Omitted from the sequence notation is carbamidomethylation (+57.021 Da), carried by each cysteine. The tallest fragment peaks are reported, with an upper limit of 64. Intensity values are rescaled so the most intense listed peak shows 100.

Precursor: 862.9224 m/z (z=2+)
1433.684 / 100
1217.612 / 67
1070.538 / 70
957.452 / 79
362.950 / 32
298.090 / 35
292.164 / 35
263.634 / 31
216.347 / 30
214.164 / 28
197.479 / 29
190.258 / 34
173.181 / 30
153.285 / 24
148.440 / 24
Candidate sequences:
- YKSEFLANMSHELR (0.90)
Elemental formula: C76H117N21O23S; Share of listed intensity explained: 54%; Protein's organism: Flavobacterium johnsoniae; Neutral mass: 1723.830 Da; Order taken from the database: Y1-K2, S3-E4, A7-R14
Assigned peaks: 957.452 -> y8+; 1070.538 -> y9+; 1217.612 -> y10+; 1433.684 -> y12+; 292.164 -> b2+

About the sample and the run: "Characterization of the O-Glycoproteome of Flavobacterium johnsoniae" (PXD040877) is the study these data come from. The origin of the sample is Flavobacterium johnsoniae UW101. Sample conditions: strain: UW101; extract: SDS-PAGE gel bands, trypsin digest. The protease here was trypsin. Mass spectrometer: Orbitrap Fusion Lumos.